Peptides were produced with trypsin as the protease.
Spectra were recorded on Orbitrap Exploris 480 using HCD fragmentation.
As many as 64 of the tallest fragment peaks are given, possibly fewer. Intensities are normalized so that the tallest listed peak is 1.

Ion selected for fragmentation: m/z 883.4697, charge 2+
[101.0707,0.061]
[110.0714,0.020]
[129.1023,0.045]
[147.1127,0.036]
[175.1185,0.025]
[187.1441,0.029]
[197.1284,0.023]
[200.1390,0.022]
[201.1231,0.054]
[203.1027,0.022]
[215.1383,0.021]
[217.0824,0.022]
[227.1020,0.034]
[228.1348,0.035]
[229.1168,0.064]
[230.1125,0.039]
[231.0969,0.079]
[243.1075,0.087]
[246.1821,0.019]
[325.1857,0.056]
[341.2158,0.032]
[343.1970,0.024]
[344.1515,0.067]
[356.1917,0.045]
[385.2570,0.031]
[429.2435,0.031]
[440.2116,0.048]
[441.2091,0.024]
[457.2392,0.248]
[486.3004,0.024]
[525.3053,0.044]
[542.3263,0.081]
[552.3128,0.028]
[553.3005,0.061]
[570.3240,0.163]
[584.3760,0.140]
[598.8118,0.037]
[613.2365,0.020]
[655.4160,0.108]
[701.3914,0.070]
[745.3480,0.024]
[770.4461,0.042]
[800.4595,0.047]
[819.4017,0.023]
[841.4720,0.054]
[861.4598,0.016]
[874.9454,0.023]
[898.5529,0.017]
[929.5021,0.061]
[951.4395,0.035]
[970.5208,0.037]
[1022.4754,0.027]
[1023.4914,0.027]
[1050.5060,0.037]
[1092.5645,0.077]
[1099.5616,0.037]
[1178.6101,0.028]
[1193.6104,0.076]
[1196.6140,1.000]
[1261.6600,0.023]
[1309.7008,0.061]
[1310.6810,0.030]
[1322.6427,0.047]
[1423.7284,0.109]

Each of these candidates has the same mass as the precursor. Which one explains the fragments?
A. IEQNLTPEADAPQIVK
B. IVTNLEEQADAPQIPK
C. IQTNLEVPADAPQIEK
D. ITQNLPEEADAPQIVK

The answer is D.

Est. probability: 99%
Fragment ions: Q immonium (101.0707), y1-H2O (129.1023), y1 (147.1127), a2 (187.1441), b2-H2O (197.1284), internal NL-CO (200.1390), b2 (215.1383), internal PE (227.1020), internal NL (228.1348), internal TQ (230.1125), internal QN (243.1075), y2 (246.1821), b3-H2O (325.1857), internal QIV (341.2158), b3 (343.1970), internal QNL (356.1917), a4 (429.2435), b4-NH3 (440.2116), b4 (457.2392), a5 (542.3263), b5-H2O (552.3128), b5-NH3 (553.3005), b5 (570.3240), y5 (584.3760), y11(2+) (598.8118), y6 (655.4160), y7 (770.4461), y8 (841.4720), y9 (970.5208), y10 (1099.5616), y11-H2O (1178.6101), y11 (1196.6140), y12 (1309.7008), y13 (1423.7284)